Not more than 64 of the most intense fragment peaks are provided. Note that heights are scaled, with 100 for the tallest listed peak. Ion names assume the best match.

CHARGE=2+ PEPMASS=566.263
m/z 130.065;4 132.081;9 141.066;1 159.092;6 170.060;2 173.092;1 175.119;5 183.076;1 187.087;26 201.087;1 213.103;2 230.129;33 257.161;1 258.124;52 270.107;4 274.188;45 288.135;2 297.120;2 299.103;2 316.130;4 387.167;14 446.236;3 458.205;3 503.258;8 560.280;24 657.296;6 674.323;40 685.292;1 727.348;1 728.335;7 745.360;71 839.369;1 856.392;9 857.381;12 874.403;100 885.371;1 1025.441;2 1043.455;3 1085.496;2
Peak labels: 874.403: y9; 745.360: y8; 258.124: b2; 274.188: y2; 674.323: y7; 230.129: a2; 560.280: y6; 387.167: b3; 857.381: y9-NH3; 856.392: y9-H2O; 503.258: y5; 728.335: y8-NH3; 159.092: immonium W; 657.296: y7-NH3; 175.119: y1; 316.130: int. WE; 1043.455: y10-NH3; 446.236: y4; 458.205: b4; 288.135: int. WE-CO; 183.076: int. EA-H2O; 727.348: y8-H2O; 201.087: int. EA; 173.092: int. EA-CO; 257.161: y2-NH3
Rank 1: AWEANGGGDVR (99%)
Chemical formula: C47H70N16O17
Bonds covered: 8 of 10
Observed mass: 1130.511 Da

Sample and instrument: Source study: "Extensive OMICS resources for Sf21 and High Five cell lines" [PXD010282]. Species listed for the study: Spodoptera frugiperda and Trichoplusia ni. Sample details: strain: High Five; material: cells; extract: tryptic peptides, high pH reversed-phase prefractionated; method: MaxQuant Andromeda peak list, HCD FTMS. For digestion, trypsin was used. Fragment m/z values are singly charged equivalents where a charge could be assigned, and as recorded otherwise.